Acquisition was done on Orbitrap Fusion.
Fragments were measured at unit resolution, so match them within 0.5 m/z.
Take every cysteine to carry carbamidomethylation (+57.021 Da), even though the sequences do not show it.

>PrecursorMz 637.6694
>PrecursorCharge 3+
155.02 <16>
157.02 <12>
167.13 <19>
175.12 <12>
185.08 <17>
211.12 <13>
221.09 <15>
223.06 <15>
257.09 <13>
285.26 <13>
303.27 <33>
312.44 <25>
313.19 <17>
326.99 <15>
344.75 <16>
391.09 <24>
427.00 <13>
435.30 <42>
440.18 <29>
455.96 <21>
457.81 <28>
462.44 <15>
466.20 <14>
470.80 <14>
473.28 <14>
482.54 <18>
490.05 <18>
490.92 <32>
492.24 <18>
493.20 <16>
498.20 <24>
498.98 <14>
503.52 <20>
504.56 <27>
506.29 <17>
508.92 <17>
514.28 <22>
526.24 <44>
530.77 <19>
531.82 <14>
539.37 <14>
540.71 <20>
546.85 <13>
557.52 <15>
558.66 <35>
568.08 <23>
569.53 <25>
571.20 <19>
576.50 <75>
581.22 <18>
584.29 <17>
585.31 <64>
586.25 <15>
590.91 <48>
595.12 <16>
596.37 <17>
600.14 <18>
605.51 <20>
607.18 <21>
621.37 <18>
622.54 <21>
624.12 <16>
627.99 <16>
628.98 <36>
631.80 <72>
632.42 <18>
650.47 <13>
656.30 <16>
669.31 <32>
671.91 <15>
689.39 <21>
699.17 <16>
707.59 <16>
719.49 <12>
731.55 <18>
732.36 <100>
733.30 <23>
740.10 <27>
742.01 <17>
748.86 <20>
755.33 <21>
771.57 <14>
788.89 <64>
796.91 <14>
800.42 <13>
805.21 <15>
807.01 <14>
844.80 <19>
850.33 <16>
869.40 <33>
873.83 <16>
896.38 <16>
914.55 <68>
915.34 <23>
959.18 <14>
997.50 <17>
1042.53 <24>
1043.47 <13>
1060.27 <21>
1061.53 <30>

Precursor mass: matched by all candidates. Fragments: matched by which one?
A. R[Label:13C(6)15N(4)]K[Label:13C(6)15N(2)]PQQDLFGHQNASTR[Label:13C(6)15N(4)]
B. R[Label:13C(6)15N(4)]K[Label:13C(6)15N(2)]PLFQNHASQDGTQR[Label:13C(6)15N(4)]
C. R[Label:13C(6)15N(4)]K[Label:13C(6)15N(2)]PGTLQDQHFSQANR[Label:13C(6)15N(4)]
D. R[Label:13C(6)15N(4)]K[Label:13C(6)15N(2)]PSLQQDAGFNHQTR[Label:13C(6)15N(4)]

Answer: C, R[Label:13C(6)15N(4)]K[Label:13C(6)15N(2)]PGTLQDQHFSQANR[Label:13C(6)15N(4)]. The b and y ions that match come to 10 for A, 9 for B, 18 for C and 10 for D.

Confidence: 0.99
Ions assigned: [(185.08, "y1"), (498.20, "y4"), (585.31, "y5"), (732.36, "y6"), (869.40, "y7"), (435.30, "y7^2"), (997.50, "y8"), (303.27, "b2"), (914.55, "b8"), (457.81, "b8^2"), (1042.53, "b9"), (707.59, "b12^2"), (771.57, "b13^2"), (807.01, "b14^2"), (167.13, "y1-H2O"), (285.26, "b2-H2O"), (631.80, "prec-H2O^3"), (586.25, "y5 13C"), (733.30, "y6 13C"), (1043.47, "b9 13C")]